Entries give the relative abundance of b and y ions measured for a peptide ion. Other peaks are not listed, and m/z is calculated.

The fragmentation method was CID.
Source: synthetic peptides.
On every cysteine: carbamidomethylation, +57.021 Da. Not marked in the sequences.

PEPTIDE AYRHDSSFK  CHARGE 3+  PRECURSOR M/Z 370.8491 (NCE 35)
(147.113 0.119) "y1"
(191.110 0.009) "y3++"
(196.108 0.007) "b3++"
(235.108 0.065) "b2"
(264.638 0.315) "b4++"
(292.140 0.058) "y5++"
(294.181 0.088) "y2"
(322.151 0.648) "b5++"
(365.667 1.000) "b6++"
(381.213 0.130) "y3"
(391.209 0.151) "b3"
(409.183 0.340) "b7++"
(438.720 0.558) "y7++"
(468.245 0.697) "y4"
(482.717 0.273) "b8++"
(520.251 0.469) "y8++"
(528.268 0.108) "b4"
(583.272 0.264) "y5"
(643.295 0.027) "b5"
(720.331 0.015) "y6"
(730.327 0.028) "b6"
(817.359 0.038) "b7"

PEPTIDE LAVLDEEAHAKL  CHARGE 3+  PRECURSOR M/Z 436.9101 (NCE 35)
(132.102 0.003) "y1"
(166.121 0.001) "y3++"
(185.128 0.104) "b2"
(234.650 0.004) "y4++"
(260.197 0.005) "y2"
(270.169 0.005) "y5++"
(284.197 0.027) "b3"
(331.234 0.007) "y3"
(334.690 0.004) "y6++"
(397.281 0.011) "b4"
(399.211 0.020) "y7++"
(456.725 0.061) "y8++"
(468.293 0.005) "y4"
(512.308 0.008) "b5"
(513.267 0.148) "y9++"
(525.267 0.004) "b10++"
(539.330 0.008) "y5"
(562.801 1.000) "y10++"
(589.314 0.013) "b11++"
(598.320 0.118) "y11++"
(641.350 0.002) "b6"
(668.373 0.003) "y6"
(770.393 0.002) "b7"
(797.415 0.004) "y7"
(841.430 0.001) "b8"
(912.442 0.011) "y8"
(1025.526 0.001) "y9"
(1049.526 0.001) "b10"

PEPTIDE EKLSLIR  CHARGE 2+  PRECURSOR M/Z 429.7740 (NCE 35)
(175.119 0.141) "y1"
(229.634 0.004) "b4++"
(258.145 0.050) "b2"
(286.176 0.001) "b5++"
(288.203 0.169) "y2"
(301.205 0.028) "y5++"
(365.253 0.330) "y6++"
(371.229 0.175) "b3"
(401.287 0.178) "y3"
(458.261 0.021) "b4"
(488.319 0.531) "y4"
(571.345 0.015) "b5"
(601.403 1.000) "y5"
(684.429 0.033) "b6"
(729.498 0.005) "y6"

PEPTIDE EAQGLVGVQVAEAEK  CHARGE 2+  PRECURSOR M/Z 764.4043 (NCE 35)
(276.155 0.019) "y2"
(329.146 0.018) "b3"
(347.193 0.050) "y3"
(386.167 0.008) "b4"
(437.237 0.007) "y8++"
(465.748 0.008) "y9++"
(476.235 0.153) "y4"
(499.251 0.098) "b5"
(547.272 0.092) "y5"
(598.320 0.261) "b6"
(600.335 0.018) "y12++"
(646.341 0.106) "y6"
(655.341 0.082) "b7"
(664.364 0.146) "y13++"
(699.883 0.037) "y14++"
(754.409 0.167) "b8"
(774.399 0.198) "y7"
(873.468 0.105) "y8"
(882.468 0.049) "b9"
(930.489 1.000) "y9"
(981.536 0.055) "b10"
(1029.557 0.542) "y10"
(1052.573 0.135) "b11"
(1142.642 0.024) "y11"
(1181.616 0.064) "b12"
(1199.663 0.115) "y12"
(1252.653 0.030) "b13"
(1327.722 0.002) "y13"
(1381.696 0.086) "b14"
(1398.759 0.001) "y14"

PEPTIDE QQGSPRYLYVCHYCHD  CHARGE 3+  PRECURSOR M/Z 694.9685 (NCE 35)
(216.071 0.003) "y3++"
(257.124 0.041) "b2"
(271.104 0.244) "y2"
(314.146 0.015) "b3"
(366.132 0.200) "y5++"
(401.178 0.021) "b4"
(409.201 0.017) "b7++"
(431.134 0.235) "y3"
(446.147 0.232) "y6++"
(495.681 0.194) "y7++"
(498.231 0.038) "b5"
(547.275 0.089) "b9++"
(577.213 0.179) "y8++"
(594.198 0.473) "y4"
(654.332 0.079) "b6"
(676.824 0.528) "b11++"
(715.287 0.055) "y10++"
(731.257 0.380) "y5"
(745.354 0.046) "b12++"
(793.337 0.022) "y11++"
(826.886 0.068) "b13++"
(841.864 0.508) "y12++"
(885.380 0.113) "y13++"
(891.287 0.507) "y6"
(906.901 0.065) "b14++"
(913.891 1.000) "y14++"
(930.479 0.038) "b8"
(990.356 0.194) "y7"
(1093.542 0.041) "b9"
(1153.419 0.093) "y8"
(1192.611 0.016) "b10"
(1352.642 0.012) "b11"
(1429.566 0.006) "y10"

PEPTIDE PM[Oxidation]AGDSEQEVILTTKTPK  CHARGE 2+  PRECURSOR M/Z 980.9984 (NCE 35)
(316.133 0.025) "b3"
(345.213 0.133) "y3"
(373.154 0.042) "b4"
(473.308 0.073) "y4"
(488.181 0.344) "b5"
(565.345 0.011) "y10++"
(574.356 0.187) "y5"
(575.213 0.051) "b6"
(629.374 0.021) "y11++"
(675.404 0.342) "y6"
(704.256 0.163) "b7"
(737.412 0.124) "y13++"
(788.488 0.515) "y7"
(794.925 0.058) "y14++"
(808.895 0.049) "b15++"
(823.436 0.112) "y15++"
(832.314 0.130) "b8"
(859.419 0.589) "b16++"
(901.572 0.439) "y8"
(907.946 0.158) "b17++"
(932.472 0.199) "y17++"
(961.357 0.128) "b9"
(1000.640 0.300) "y9"
(1060.425 0.252) "b10"
(1129.683 0.275) "y10"
(1173.509 0.354) "b11"
(1257.741 0.424) "y11"
(1286.593 0.290) "b12"
(1386.784 0.200) "y12"
(1387.641 0.116) "b13"
(1473.816 1.000) "y13"
(1488.689 0.043) "b14"
(1588.843 0.093) "y14"
(1616.784 0.192) "b15"
(1645.864 0.174) "y15"
(1716.901 0.380) "y16"
(1717.831 0.266) "b16"
(1814.884 0.019) "b17"
(1863.937 0.003) "y17"

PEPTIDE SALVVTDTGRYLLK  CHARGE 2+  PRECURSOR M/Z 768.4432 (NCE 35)
(260.197 0.101) "y2"
(272.160 0.238) "b3"
(371.229 0.293) "b4"
(373.281 0.049) "y3"
(425.761 0.052) "y7++"
(470.297 0.150) "b5"
(483.274 0.008) "y8++"
(500.775 0.157) "b10++"
(533.798 0.087) "y9++"
(536.344 0.107) "y4"
(571.345 0.042) "b6"
(582.306 0.094) "b11++"
(583.332 0.204) "y10++"
(632.867 0.414) "y11++"
(638.848 0.032) "b12++"
(686.372 0.111) "b7"
(689.409 0.367) "y12++"
(692.445 0.033) "y5"
(695.390 0.047) "b13++"
(724.927 0.044) "y13++"
(749.467 0.195) "y6"
(787.420 0.018) "b8"
(844.441 0.007) "b9"
(850.515 0.809) "y7"
(965.541 0.359) "y8"
(1000.542 0.202) "b10"
(1066.589 1.000) "y9"
(1163.605 0.240) "b11"
(1165.658 0.782) "y10"
(1264.726 0.139) "y11"
(1276.690 0.551) "b12"
(1377.810 0.011) "y12"
(1389.774 0.532) "b13"

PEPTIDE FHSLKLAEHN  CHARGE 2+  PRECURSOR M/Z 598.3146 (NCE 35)
(270.120 0.113) "y2"
(285.135 0.864) "b2"
(292.145 0.007) "y5++"
(307.176 0.002) "b5++"
(356.193 0.015) "y6++"
(372.167 0.127) "b3"
(399.162 0.061) "y3"
(399.237 0.061) "b7++"
(456.251 0.065) "y8++"
(470.199 0.118) "y4"
(485.251 0.179) "b4"
(524.780 0.268) "y9++"
(532.288 0.688) "b9++"
(583.283 0.170) "y5"
(613.346 0.033) "b5"
(711.378 0.153) "y6"
(726.430 0.091) "b6"
(797.467 0.142) "b7"
(824.462 0.218) "y7"
(911.495 1.000) "y8"
(926.509 0.197) "b8"
(1048.553 0.004) "y9"
(1063.568 0.177) "b9"

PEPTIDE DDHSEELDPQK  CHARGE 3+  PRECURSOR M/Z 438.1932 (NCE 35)
(138.089 0.001) "y2++"
(147.113 0.035) "y1"
(184.564 0.001) "b3++"
(186.616 0.057) "y3++"
(228.080 0.003) "b4++"
(231.061 0.010) "b2"
(244.129 0.099) "y4++"
(275.171 0.013) "y2"
(292.601 0.078) "b5++"
(300.671 0.178) "y5++"
(357.122 0.243) "b6++"
(365.193 0.029) "y6++"
(368.120 0.010) "b3"
(372.224 1.000) "y3"
(413.664 0.464) "b7++"
(429.714 0.016) "y7++"
(455.152 0.013) "b4"
(471.178 0.685) "b8++"
(473.230 0.005) "y8++"
(487.251 0.760) "y4"
(519.704 0.015) "b9++"
(541.759 0.011) "y9++"
(584.195 0.319) "b5"
(599.273 0.011) "y10++"
(600.335 0.308) "y5"
(713.237 0.378) "b6"
(729.378 0.048) "y6"
(826.321 0.060) "b7"
(941.348 0.065) "b8"
(1038.401 0.001) "b9"

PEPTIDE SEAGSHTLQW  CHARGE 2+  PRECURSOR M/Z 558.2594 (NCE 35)
(205.097 0.250) "y1"
(217.082 0.090) "b2"
(285.119 0.002) "b6++"
(288.119 0.030) "b3"
(333.156 0.098) "y2"
(335.643 0.001) "b7++"
(342.677 0.003) "y5++"
(345.140 0.007) "b4"
(386.193 0.002) "y6++"
(392.185 0.007) "b8++"
(432.173 0.009) "b5"
(446.240 0.011) "y3"
(450.222 0.072) "y8++"
(456.215 0.205) "b9++"
(547.287 0.012) "y4"
(569.231 0.029) "b6"
(670.279 0.024) "b7"
(684.346 0.016) "y5"
(771.378 0.015) "y6"
(783.363 0.258) "b8"
(828.400 0.063) "y7"
(899.437 0.177) "y8"
(911.422 1.000) "b9"
(1028.480 0.001) "y9"

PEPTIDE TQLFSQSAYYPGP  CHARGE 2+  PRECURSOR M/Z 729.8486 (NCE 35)
(230.114 0.014) "b2"
(270.145 0.536) "y3"
(343.198 0.047) "b3"
(433.208 0.731) "y4"
(490.266 0.083) "b4"
(577.298 0.033) "b5"
(596.271 0.139) "y5"
(667.309 0.148) "y6"
(705.357 0.178) "b6"
(754.341 0.214) "y7"
(792.389 0.111) "b7"
(863.426 0.161) "b8"
(882.399 0.049) "y8"
(969.431 0.167) "y9"
(1026.489 0.782) "b9"
(1116.500 0.041) "y10"
(1189.552 1.000) "b10"
(1229.584 0.008) "y11"
(1286.605 0.008) "b11"
(1343.627 0.050) "b12"

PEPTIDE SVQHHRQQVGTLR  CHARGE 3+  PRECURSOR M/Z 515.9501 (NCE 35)
(175.119 0.103) "y1"
(187.108 0.071) "b2"
(195.129 0.020) "y3++"
(273.174 0.015) "y5++"
(288.203 0.087) "y2"
(295.146 0.022) "b5++"
(315.166 0.070) "b3"
(337.203 0.104) "y6++"
(373.196 0.046) "b6++"
(389.251 0.037) "y3"
(401.233 0.052) "y7++"
(437.226 0.064) "b7++"
(446.272 0.137) "y4"
(452.225 0.128) "b4"
(479.283 0.422) "y8++"
(501.255 0.346) "b8++"
(545.341 0.135) "y5"
(547.812 1.000) "y9++"
(589.284 0.046) "b5"
(616.342 0.643) "y10++"
(673.399 0.117) "y6"
(680.371 0.585) "y11++"
(686.366 0.150) "b12++"
(729.905 0.008) "y12++"
(745.385 0.029) "b6"
(801.458 0.041) "y7"
(873.444 0.016) "b7"
(957.559 0.017) "y8"

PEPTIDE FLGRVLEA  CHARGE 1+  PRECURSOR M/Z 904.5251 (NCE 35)
(261.160 0.011) "b2"
(318.181 0.007) "b3"
(332.182 0.004) "y3"
(431.250 0.010) "y4"
(474.282 0.226) "b4"
(573.351 0.072) "b5"
(587.351 0.027) "y5"
(644.373 0.077) "y6"
(686.435 0.122) "b6"
(757.457 0.028) "y7"
(815.477 1.000) "b7"

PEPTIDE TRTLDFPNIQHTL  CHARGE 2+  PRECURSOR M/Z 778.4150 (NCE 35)
(233.150 0.007) "y2"
(258.156 0.017) "b2"
(359.204 0.008) "b3"
(363.201 0.001) "y6++"
(370.208 0.116) "y3"
(416.222 0.004) "b7++"
(472.288 0.034) "b4"
(473.243 0.018) "b8++"
(485.261 0.001) "y8++"
(498.267 0.049) "y4"
(529.785 0.027) "b9++"
(587.315 0.967) "b5"
(593.814 0.033) "b10++"
(599.317 0.008) "y10++"
(611.351 0.032) "y5"
(662.344 0.617) "b11++"
(712.868 1.000) "b12++"
(725.394 0.059) "y6"
(734.383 0.340) "b6"
(822.447 0.231) "y7"
(831.436 0.024) "b7"
(945.479 0.091) "b8"
(969.515 0.584) "y8"
(1058.563 0.281) "b9"
(1084.542 0.030) "y9"
(1186.621 0.529) "b10"
(1197.626 0.007) "y10"
(1298.674 0.019) "y11"
(1323.680 0.032) "b11"